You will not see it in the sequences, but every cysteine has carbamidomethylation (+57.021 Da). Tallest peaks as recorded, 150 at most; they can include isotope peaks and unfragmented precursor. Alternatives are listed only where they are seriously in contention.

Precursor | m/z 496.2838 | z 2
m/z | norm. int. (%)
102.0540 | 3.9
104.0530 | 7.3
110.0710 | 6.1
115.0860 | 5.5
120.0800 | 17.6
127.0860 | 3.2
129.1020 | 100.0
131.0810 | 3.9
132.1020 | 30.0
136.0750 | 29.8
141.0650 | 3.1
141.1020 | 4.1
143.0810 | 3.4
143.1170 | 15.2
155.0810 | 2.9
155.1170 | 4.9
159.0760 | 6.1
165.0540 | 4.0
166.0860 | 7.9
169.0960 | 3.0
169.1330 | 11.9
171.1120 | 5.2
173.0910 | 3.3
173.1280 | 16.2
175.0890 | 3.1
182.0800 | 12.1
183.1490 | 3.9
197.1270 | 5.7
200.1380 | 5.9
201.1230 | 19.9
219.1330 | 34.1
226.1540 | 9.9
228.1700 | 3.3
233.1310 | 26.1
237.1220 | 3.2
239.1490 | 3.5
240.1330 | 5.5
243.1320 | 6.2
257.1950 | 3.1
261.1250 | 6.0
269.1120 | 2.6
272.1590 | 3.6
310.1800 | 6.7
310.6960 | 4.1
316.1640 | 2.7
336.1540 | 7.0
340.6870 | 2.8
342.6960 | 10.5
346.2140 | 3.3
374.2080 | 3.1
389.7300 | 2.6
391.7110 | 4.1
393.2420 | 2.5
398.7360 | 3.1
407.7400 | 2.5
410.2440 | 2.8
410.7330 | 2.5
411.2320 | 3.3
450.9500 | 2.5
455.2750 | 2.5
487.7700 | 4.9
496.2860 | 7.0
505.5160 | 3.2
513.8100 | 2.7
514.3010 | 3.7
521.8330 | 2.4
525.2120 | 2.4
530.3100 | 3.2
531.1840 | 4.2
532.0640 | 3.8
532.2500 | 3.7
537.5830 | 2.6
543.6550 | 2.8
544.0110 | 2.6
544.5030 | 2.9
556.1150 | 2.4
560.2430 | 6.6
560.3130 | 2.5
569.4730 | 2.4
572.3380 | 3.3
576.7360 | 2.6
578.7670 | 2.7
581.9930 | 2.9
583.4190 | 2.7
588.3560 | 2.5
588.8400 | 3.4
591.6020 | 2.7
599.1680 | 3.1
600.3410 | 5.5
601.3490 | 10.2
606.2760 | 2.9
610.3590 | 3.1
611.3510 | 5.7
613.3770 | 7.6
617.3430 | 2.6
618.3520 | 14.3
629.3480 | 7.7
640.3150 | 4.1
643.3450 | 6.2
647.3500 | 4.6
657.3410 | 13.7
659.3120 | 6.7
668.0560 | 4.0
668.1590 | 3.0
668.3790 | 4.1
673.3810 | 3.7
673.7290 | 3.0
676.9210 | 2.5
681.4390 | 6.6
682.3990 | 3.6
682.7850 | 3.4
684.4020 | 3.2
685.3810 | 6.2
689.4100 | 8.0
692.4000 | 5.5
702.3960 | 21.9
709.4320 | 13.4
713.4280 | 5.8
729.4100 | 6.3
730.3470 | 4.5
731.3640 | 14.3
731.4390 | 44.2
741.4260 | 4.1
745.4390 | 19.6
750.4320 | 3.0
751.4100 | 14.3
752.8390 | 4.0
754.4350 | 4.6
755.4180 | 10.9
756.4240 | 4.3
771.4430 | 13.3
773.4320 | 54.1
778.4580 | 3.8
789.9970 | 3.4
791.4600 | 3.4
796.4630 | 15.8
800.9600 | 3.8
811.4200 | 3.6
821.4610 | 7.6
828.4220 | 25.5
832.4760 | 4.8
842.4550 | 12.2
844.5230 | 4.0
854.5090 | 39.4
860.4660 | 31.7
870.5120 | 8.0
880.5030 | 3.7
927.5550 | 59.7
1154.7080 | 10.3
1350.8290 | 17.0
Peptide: M[+15.9949]IIRATASL
Certainty: high
Other contenders: none found
Mods: oxidation on M1 | Elemental formula: C42H78N12O13S | Backbone bonds with an ion: 8 of 8 | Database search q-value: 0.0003 | Protein match: E3 ubiquitin-protein ligase RNF130 (RNF130, Q86XS8) | Residues: 403-411 | Measured neutral mass: 990.553 Da | Order taken from the database: none
Assigned peaks: 104.0530 -> Imm-M; 132.1020 -> y1; 197.1270 -> b2-CH4SO; 201.1230 -> y2-H2O; 219.1330 -> y2; 233.1310 -> a2; 261.1250 -> b2; 272.1590 -> y3-H2O; 342.6960 -> b6-H2O(2+); 346.2140 -> a3; 374.2080 -> b3; 487.7700 -> p-NH3(2+); 496.2860 -> p(2+); 530.3100 -> b4; 600.3410 -> y6-H2O; 601.3490 -> b5; 618.3520 -> y6; 702.3960 -> b6; 709.4320 -> b7-CH4SO; 713.4280 -> y7-H2O; 731.4390 -> y7; 745.4390 -> a7; 755.4180 -> b7-H2O; 756.4240 -> b7-H2O isotope; 773.4320 -> b7; 796.4630 -> b8-CH4SO; 842.4550 -> b8-H2O; 844.5230 -> y8; 860.4660 -> b8

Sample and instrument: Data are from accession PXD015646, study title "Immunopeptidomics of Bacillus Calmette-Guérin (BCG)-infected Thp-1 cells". The spectra come from peptides that were not subjected to protease digestion. MS/MS acquired on Orbitrap Fusion Lumos.